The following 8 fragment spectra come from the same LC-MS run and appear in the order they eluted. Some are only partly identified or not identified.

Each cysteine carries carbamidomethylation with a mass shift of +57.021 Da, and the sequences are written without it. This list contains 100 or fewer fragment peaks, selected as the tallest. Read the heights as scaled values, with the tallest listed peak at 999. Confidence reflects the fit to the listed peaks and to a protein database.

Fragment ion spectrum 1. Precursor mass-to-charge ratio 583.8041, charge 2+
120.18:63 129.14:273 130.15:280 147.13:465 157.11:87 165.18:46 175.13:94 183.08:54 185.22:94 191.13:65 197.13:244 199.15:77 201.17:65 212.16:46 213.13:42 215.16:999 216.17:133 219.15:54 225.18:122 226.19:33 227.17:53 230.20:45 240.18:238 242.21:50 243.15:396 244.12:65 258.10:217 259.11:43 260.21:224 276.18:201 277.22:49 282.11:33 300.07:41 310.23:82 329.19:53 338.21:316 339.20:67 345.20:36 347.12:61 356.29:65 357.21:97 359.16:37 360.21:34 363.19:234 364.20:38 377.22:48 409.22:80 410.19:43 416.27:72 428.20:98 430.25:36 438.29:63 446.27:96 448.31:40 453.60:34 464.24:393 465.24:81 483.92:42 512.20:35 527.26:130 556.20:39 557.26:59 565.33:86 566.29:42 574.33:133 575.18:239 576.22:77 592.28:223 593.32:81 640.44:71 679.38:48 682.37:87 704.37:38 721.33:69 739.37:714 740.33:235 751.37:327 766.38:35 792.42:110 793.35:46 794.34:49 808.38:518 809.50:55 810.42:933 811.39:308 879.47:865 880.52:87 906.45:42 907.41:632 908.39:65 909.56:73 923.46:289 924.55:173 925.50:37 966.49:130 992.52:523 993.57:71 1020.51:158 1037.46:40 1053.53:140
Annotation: 120.18 [imm. F], 129.14 [y(1)-H2O], 147.13 [y(1)], 215.16 [a(2)], 225.18 [b(2)-H2O], 243.15 [b(2)], 258.10 [y(2)-H2O], 276.18 [y(2)], 338.21 [b(3)-H2O], 345.20 [y(3)-H2O], 356.29 [b(3)], 363.19 [y(3)], 364.20 [y(3)+i], 409.22 [b(4)-H2O], 446.27 [y(4)-H2O], 464.24 [y(4)], 465.24 [y(4)+i], 592.28 [y(5)], 593.32 [y(5)+i], 721.33 [y(6)-H2O], 739.37 [y(6)], 740.33 [y(6)+i], 792.42 [y(7)-H2O], 810.42 [y(7)], 811.39 [y(7)+i], 906.45 [y(8)-NH3], 923.46 [y(8)], 924.55 [y(8)+i]
First choice: ELLAFQTSEK with an M+1 precursor (0.90)
Formula: C52H84N12O18
Residues the ladder does not order: E1-L2

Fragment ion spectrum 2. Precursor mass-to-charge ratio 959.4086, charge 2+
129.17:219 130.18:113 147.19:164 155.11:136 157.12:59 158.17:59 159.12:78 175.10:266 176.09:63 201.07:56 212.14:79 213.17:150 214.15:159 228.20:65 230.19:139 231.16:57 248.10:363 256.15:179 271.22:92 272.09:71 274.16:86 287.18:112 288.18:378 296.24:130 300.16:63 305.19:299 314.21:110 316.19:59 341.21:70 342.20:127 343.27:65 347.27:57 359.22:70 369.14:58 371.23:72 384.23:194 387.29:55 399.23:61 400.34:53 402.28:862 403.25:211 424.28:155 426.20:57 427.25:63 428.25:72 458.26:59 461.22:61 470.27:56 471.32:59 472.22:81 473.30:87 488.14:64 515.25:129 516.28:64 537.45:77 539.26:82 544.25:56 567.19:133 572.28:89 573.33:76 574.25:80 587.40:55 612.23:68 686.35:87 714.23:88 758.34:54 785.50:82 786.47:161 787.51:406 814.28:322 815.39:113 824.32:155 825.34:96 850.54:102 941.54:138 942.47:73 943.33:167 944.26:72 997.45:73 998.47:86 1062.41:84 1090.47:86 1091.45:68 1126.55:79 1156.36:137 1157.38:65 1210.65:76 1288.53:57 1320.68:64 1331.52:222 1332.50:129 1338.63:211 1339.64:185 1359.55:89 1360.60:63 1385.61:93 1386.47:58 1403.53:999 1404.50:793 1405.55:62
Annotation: 129.17 [y(1)-H2O], 147.19 [y(1)], 230.19 [y(2)-H2O or b(2)-H2O], 248.10 [b(2) or y(2)], 287.18 [y(3)-H2O or b(3)-H2O], 288.18 [y(3)-NH3], 305.19 [y(3) or b(3)], 384.23 [y(4)-H2O], 402.28 [y(4)], 403.25 [y(4)+i], 461.22 [b(5)-H2O], 515.25 [y(5)], 943.33 [b(9)], 944.26 [b(9)+i], 1062.41 [a(10)], 1090.47 [b(10)], 1091.45 [b(10)+i], 1126.55 [y(10)], 1288.53 [b(12)], 1320.68 [y(12)-H2O], 1338.63 [y(12)], 1339.64 [y(12)+i], 1385.61 [b(13)-H2O], 1386.47 [b(13)-H2O+i], 1403.53 [b(13)], 1404.50 [b(13)+i]
First choice: SCGSSTPDEFPTDIPGTK with a sodium ion in place of a proton (+21.982 Da); the site is not settled (0.90)
Organism: Homo sapiens

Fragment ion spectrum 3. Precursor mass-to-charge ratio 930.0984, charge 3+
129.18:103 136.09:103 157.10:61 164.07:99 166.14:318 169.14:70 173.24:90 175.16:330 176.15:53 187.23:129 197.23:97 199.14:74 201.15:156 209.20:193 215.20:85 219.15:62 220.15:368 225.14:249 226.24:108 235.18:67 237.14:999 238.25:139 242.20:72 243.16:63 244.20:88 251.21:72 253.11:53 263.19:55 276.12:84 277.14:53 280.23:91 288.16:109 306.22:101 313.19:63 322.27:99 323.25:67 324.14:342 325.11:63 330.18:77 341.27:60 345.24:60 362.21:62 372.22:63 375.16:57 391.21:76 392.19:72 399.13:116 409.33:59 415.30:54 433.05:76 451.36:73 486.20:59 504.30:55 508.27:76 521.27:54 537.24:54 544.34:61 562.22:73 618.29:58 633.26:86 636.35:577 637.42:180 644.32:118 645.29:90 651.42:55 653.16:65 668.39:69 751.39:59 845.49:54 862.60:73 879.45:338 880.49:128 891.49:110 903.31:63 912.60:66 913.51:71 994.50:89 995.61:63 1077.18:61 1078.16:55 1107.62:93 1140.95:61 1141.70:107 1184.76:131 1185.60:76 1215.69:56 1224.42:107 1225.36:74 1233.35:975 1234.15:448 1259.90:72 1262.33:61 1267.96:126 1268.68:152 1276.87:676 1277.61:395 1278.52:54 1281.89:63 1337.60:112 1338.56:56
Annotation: 136.09 [imm. Y], 157.10 [y(1)-H2O], 173.24 [y(3)^2], 175.16 [y(1)], 209.20 [a(2)], 219.15 [b(2)-H2O], 237.14 [b(2)], 306.22 [b(3)-H2O], 324.14 [b(3)], 345.24 [y(3)], 375.16 [b(8)^2], 504.30 [b(10)^2], 537.24 [a(6)], 636.35 [y(5) or b(7)], 751.39 [y(6)], 879.45 [y(7)], 880.49 [y(7)+i], 891.49 [y(14)^2], 994.50 [y(8)], 995.61 [y(8)+i], 1107.62 [y(9)], 1184.76 [y(20)^2], 1233.35 [y(21)^2], 1276.87 [y(22)^2]
First choice: VHSPSGALEECYVTEIDQDKYAVR and a sodium ion in place of a proton (+21.982 Da), position not fixed by the fragments (0.90)
Organism: Homo sapiens

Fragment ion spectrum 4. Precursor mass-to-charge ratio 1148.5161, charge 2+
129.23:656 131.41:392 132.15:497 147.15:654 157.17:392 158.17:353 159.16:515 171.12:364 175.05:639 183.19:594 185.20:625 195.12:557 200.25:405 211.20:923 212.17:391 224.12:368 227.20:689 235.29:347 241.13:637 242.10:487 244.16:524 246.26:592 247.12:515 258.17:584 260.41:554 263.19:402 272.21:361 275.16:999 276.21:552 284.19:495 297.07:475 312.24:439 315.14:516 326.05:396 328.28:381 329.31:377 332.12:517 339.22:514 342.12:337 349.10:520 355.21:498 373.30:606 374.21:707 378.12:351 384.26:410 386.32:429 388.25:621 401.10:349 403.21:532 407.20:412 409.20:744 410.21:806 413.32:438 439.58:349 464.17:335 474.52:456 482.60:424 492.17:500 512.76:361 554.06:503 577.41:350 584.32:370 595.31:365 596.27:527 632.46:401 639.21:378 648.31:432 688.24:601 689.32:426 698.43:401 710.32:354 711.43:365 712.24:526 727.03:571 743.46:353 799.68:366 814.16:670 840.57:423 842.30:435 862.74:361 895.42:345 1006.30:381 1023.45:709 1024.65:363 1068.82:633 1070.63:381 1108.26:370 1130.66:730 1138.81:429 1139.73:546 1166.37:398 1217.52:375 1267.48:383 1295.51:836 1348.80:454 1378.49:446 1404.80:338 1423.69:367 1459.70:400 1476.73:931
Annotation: -
First choice: unidentified

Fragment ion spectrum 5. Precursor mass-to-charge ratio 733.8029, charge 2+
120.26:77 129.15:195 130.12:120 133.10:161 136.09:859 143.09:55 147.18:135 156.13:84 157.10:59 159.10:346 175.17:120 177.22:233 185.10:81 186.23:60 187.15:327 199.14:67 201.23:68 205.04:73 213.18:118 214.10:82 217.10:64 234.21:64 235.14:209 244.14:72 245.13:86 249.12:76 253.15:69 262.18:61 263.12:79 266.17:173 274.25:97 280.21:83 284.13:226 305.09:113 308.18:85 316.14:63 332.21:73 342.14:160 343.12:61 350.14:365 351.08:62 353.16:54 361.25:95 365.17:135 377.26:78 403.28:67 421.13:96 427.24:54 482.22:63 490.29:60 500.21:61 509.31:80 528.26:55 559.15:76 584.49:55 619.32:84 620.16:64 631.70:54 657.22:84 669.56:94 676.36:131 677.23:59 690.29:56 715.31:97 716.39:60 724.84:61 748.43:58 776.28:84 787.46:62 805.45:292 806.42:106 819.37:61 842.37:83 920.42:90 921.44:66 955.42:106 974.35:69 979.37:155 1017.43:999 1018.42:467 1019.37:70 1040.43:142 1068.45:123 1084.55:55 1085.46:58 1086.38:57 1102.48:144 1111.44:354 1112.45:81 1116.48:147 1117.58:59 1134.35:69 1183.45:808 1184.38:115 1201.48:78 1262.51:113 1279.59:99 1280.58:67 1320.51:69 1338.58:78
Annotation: 129.15 [y(1)-H2O], 136.09 [imm. Y], 147.18 [y(1)], 177.22 [a(2)], 187.15 [b(2)-H2O], 205.04 [b(2)], 266.17 [y(2)-H2O], 284.13 [y(2)], 365.17 [b(3)], 528.26 [y(4)], 724.84 [precursor-H2O^2], 748.43 [a(6)], 776.28 [b(6)], 842.37 [y(6)], 955.42 [y(7)], 1040.43 [a(8)], 1068.45 [b(8)], 1084.55 [y(8)-H2O], 1085.46 [y(8)-NH3], 1102.48 [y(8)], 1183.45 [b(9)], 1184.38 [b(9)+i], 1262.51 [y(9)], 1320.51 [b(10)]
First choice: GFCFLEYEDHK plus a sodium ion in place of a proton (+21.982 Da), site not determined (0.90)

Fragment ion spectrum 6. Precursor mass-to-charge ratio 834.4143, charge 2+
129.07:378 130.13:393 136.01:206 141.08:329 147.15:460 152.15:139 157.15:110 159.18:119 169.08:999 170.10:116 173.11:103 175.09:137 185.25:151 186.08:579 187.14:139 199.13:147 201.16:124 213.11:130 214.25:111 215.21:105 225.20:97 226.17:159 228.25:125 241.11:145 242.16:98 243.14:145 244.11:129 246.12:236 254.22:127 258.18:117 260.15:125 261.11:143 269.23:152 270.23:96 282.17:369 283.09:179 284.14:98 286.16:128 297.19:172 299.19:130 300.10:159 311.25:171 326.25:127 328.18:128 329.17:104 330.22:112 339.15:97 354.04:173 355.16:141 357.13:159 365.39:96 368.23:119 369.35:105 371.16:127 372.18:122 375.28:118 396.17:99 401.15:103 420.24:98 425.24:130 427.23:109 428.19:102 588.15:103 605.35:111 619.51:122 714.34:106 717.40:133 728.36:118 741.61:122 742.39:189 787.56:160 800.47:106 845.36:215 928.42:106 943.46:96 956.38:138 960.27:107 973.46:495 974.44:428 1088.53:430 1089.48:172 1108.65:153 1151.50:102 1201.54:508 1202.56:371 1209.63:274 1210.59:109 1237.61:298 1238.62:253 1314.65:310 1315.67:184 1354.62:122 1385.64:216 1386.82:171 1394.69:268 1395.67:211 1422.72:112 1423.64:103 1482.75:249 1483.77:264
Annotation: 129.07 [y(1)-H2O], 136.01 [imm. Y], 147.15 [y(1)], 169.08 [b(2)-NH3], 186.08 [b(2)], 246.12 [y(2)], 283.09 [b(3)], 326.25 [a(4)], 354.04 [b(4)], 973.46 [y(8)], 1088.53 [y(9)], 1089.48 [y(9)+i], 1201.54 [y(10)], 1202.56 [y(10)+i], 1314.65 [y(11)], 1315.67 [y(11)+i], 1385.64 [y(12)], 1386.82 [y(12)+i], 1394.69 [a(13)], 1422.72 [b(13)], 1423.64 [b(13)+i], 1482.75 [y(13)], 1483.77 [y(13)+i]
First choice: GQPAIIDGELYNEVK, carrying a sodium ion in place of a proton (+21.982 Da) at an undetermined site (0.90)
Organism: Homo sapiens

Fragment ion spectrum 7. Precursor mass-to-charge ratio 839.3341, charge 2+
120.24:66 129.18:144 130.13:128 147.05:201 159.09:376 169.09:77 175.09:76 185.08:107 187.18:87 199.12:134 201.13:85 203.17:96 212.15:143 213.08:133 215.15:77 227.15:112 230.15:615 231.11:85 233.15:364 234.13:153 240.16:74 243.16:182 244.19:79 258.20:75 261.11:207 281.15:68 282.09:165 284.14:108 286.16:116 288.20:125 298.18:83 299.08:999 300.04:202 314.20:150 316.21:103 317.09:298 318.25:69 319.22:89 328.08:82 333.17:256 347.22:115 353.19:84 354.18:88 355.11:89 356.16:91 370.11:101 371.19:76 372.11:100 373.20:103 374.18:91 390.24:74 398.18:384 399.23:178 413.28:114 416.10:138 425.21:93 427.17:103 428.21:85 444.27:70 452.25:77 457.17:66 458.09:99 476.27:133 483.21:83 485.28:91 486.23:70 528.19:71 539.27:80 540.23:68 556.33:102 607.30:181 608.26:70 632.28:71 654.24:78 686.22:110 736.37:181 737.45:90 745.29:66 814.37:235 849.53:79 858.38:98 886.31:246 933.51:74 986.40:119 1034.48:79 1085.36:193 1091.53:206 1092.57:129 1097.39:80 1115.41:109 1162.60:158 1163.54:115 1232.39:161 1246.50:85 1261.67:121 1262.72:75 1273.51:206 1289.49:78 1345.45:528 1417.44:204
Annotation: 120.24 [imm. F], 147.05 [y(1)], 159.09 [imm. W], 233.15 [a(2)], 243.16 [b(2)-H2O], 261.11 [b(2)], 333.17 [y(2)], 632.28 [y(5)], 886.31 [b(8)], 986.40 [y(8)], 1097.39 [y(9)-H2O], 1115.41 [y(9)], 1246.50 [y(10)], 1345.45 [b(12)], 1417.44 [y(12)]
First choice: LFGNMEGDCPSDWK + a sodium ion in place of a proton (+21.982 Da) (site open) (0.90)
Organism: Homo sapiens

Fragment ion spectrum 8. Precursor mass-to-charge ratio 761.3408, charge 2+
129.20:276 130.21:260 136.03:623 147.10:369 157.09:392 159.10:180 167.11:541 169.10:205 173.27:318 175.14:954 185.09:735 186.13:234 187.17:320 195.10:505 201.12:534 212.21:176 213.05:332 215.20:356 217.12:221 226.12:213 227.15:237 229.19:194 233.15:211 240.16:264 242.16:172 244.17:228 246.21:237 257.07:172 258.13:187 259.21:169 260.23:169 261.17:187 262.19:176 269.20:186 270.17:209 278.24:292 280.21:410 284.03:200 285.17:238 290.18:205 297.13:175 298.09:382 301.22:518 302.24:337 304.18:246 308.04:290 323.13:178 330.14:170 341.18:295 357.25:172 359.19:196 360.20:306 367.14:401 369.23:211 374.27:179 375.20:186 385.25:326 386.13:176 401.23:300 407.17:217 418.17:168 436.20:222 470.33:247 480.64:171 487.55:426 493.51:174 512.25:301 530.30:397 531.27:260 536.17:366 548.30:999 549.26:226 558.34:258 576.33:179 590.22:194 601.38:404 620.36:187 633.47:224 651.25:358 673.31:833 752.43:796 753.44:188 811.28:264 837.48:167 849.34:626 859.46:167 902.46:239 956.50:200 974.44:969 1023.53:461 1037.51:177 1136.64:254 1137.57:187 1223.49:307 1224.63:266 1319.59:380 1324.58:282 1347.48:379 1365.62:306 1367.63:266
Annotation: -
First choice: unassigned

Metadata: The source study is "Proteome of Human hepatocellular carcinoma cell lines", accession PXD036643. Sample origin: Homo sapiens. Sample conditions: run type: fraction series; strain: HCCLM3; material: cultured cells; health: hepatocellular carcinoma; medium: DMEM with 10% fetal bovine serum; extract: whole-cell lysate tryptic peptides, high-pH reversed-phase fractionated; fraction: 3. Enzymatic digestion was performed using trypsin. The spectra come from Q Exactive HF, and fragmentation was by HCD. Fragment tolerance: 0.5 m/z.